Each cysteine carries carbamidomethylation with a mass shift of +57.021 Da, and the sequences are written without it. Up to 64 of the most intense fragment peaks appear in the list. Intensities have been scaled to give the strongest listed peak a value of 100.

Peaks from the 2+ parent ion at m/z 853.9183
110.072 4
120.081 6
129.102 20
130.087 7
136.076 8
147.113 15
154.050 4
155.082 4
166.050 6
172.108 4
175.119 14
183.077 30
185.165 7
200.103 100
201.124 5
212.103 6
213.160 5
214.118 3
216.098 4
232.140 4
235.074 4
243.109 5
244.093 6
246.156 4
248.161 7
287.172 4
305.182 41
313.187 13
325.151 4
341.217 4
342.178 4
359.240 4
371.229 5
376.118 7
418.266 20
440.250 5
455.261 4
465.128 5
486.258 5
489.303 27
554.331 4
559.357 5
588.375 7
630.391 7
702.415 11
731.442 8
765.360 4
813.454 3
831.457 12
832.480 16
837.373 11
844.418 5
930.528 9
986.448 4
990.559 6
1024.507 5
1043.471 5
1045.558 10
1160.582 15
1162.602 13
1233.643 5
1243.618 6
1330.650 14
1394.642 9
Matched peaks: [(129.102, "y1-H2O"), (130.087, "y1-NH3"), (147.113, "y1"), (172.108, "a2"), (183.077, "b2-NH3"), (200.103, "b2"), (201.124, "internal LS"), (214.118, "internal NV"), (216.098, "internal EN-CO"), (235.074, "internal SM[Oxidation]"), (244.093, "internal EN"), (248.161, "y2"), (287.172, "y3-H2O"), (305.182, "y3"), (313.187, "b3"), (341.217, "internal VAIG"), (418.266, "y4"), (465.128, "internal SM[Oxidation]DD"), (489.303, "y5"), (588.375, "y6"), (702.415, "y7"), (813.454, "y8-H2O"), (831.457, "y8"), (930.528, "y9"), (1045.558, "y10"), (1160.582, "y11"), (1243.618, "y12-CH4SO"), (1330.650, "y13-CH4SO"), (1394.642, "y13")]
Suggested sequence: AQLSM[Oxidation]DDVENVAIGTK (almost certain)
Calculated mass: 1705.8193 Da
Error: +1.6 ppm
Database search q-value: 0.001
Neutral mass: 1705.822 Da
Residues the ladder does not order: A1-Q2, S4-M5

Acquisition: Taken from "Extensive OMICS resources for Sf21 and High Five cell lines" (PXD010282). Species in the dataset: Spodoptera frugiperda and Trichoplusia ni. Conditions of this sample: strain: Sf21; material: cells; extract: tryptic peptides, high pH reversed-phase prefractionated; method: MaxQuant Andromeda peak list, HCD FTMS. Digestion enzyme: trypsin. Peaks come from MaxQuant's processed lists, in which most multiply charged fragments are given as 1+.